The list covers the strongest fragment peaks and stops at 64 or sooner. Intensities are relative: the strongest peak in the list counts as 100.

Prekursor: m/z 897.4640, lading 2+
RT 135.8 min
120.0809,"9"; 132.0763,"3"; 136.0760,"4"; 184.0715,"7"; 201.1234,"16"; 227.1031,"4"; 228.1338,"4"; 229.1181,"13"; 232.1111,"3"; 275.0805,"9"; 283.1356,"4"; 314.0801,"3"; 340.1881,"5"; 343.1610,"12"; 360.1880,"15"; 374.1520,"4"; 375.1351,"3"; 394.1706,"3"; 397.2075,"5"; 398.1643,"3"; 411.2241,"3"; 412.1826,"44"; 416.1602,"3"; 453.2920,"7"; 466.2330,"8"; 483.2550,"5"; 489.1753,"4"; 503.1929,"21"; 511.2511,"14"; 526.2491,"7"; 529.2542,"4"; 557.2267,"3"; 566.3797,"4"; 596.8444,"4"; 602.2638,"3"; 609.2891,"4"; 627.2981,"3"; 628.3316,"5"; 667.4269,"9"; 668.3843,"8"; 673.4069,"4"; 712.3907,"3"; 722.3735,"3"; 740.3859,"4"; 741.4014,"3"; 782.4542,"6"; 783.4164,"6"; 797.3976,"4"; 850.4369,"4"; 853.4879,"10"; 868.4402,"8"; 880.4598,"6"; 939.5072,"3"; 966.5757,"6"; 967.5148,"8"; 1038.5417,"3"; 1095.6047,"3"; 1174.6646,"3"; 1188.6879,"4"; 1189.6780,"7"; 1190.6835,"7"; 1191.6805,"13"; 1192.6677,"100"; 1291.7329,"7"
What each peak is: 201.1234 [a2], 227.1031 [internal PE], 228.1338 [internal LN], 229.1181 [b2], 275.0805 [internal NC[+57.0215]], 340.1881 [internal PEI], 343.1610 [b3], 374.1520 [internal NC[+57.0215]V], 411.2241 [internal PEIA], 453.2920 [y5], 503.1929 [b4], 526.2491 [internal PEIAD], 566.3797 [y6], 596.8444 [y12^2], 602.2638 [b5], 627.2981 [internal PEIADT], 667.4269 [y7], 782.4542 [y8], 783.4164 [y15^2], 853.4879 [y9], 966.5757 [y10], 1095.6047 [y11], 1174.6646 [y12-H2O], 1192.6677 [y12], 1291.7329 [y13]
Sequence: DLNC[+57.0215]VPEIADTLGAVAK[+8.0142]
Posterior probability: 0.99
Not ruled out: none
Modifications: carbamidomethylation on C4 and a heavy SILAC label on K17
Formula: C70[13C]6H128N18[15N]2O27S
Monoisotopic mass: 1792.9120 Da
Precursor error: +0.8 ppm
Share of listed intensity explained: 52%
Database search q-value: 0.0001
From protein: Protein arginine N-methyltransferase 5 (PRMT5, O14744)

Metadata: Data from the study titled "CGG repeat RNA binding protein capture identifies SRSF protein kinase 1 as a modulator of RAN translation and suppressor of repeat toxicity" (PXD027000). The sample was obtained from Homo sapiens. Digest: trypsin. Instrument = Orbitrap Fusion; fragmentation = HCD.